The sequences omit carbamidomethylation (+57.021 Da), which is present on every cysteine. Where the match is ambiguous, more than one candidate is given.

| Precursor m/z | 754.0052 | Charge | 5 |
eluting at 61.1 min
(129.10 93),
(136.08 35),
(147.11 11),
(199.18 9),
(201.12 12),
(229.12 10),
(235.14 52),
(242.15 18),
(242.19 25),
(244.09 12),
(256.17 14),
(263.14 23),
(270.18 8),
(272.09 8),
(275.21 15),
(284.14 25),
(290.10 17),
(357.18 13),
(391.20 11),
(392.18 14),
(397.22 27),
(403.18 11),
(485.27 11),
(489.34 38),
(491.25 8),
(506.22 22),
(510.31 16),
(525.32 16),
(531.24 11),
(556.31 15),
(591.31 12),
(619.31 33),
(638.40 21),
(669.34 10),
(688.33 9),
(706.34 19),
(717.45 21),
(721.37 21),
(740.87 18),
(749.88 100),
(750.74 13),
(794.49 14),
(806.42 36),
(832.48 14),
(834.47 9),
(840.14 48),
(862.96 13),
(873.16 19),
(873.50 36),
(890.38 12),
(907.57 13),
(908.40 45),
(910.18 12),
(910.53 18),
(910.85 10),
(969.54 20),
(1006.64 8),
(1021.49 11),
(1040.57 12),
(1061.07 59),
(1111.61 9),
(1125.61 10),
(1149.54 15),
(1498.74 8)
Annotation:
  147.11 y1 +K
  275.21 y2 +K
  489.34 y4 +TL
  717.45 y6 +LD
  832.48 y7 +D
  969.54 y8 +H
  485.27 y8 2+
  1040.57 y9 +A
  1111.61 y10 +A
  556.31 y10 2+
  721.37 y13 2+ +SQD
  1498.74 y14 +G
  749.88 y14 2+
  806.42 y15 2+ +L
  862.96 y16 2+ +L
  1061.07 y19 2+ +PWL
  840.14 y23 3+
  873.16 y24 3+ +V
  263.14 b2 +YV
  391.20 b3 +Q
  506.22 b4 +D
  619.31 b5 +L
  706.34 b6 +S
  908.40 b8 +SD
  1149.54 b10 +LQ
  129.10 y1-H2O
  669.34 y12-NH3 2+
  740.87 y14-H2O 2+
  688.33 b6-H2O
  890.38 b8-H2O
  235.14 a2
  591.31 a5
  201.12 internal-LS
  229.12 internal-DL
  242.15 internal-LQ
  242.19 internal-IK
  244.09 internal-QD
  256.17 internal-VGV
  270.18 internal-GVI
  272.09 internal-SSD-H2O
  284.14 internal-PW
  290.10 internal-SSD
  357.18 internal-QDL
  397.22 internal-PWL
  403.18 internal-DLSS
  510.31 internal-PWLL
  525.32 internal-IKPW
  136.08 imm Y
  873.50 y24 3+ iso1
Top hit: YVQDLSSDLQVGVIKPWLLLGSQDAAHDLDTLKK
Match probability: 99%
Modifications: none; Molecular formula: C170H273N43O53; Calculated mass: 3764.9989 Da; Matched intensity: 86%; Backbone bonds with an ion: 21 of 33; Organism: Homo sapiens

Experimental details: The material is from Homo sapiens. Ion dissociation was performed by HCD.